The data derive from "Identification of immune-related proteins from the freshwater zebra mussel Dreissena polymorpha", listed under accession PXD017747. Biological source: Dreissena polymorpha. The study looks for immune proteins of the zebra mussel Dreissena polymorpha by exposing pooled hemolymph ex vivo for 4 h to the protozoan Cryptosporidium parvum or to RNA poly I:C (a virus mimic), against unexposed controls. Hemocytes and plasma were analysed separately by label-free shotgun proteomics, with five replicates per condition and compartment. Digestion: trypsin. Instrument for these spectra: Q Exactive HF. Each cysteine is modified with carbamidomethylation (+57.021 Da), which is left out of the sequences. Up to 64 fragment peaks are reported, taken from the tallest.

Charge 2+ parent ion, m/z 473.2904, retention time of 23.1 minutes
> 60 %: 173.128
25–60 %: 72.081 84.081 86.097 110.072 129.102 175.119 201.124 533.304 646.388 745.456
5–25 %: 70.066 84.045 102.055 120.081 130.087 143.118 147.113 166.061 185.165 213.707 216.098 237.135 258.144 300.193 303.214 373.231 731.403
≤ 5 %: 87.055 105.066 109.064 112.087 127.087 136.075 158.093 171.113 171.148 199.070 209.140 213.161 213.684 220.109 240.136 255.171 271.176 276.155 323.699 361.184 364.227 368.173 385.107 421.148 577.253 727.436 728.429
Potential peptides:
1. SIVLTEKR: 90%
Modified residues: none
Elemental formula: C41H76N12O13
Precursor error: +0.8 ppm
Intensity explained: 72%
Organism: Dreissena polymorpha
Stretches of unproven order: S1-I2, T5-E6
Peak assignments: immonium V = 72.081, immonium E-H2O = 84.045, immonium K-NH3 = 84.081, immonium L/I = 86.097, immonium E = 102.055, immonium R-NH3 = 112.087, y(1)-NH3 = 158.093, a(2) = 173.128, y(1) = 175.119, int. IV-CO = 185.165, b(2) = 201.124, int. IV = 213.161, int. EK-H2O = 240.136, int. EK = 258.144, b(3) = 300.193, y(2) = 303.214, y(5)^2 = 323.699, y(6)-H2O^2 = 364.227, y(6)^2 = 373.231, y(4) = 533.304, y(5) = 646.388, y(6)-NH3 = 728.429, y(6) = 745.456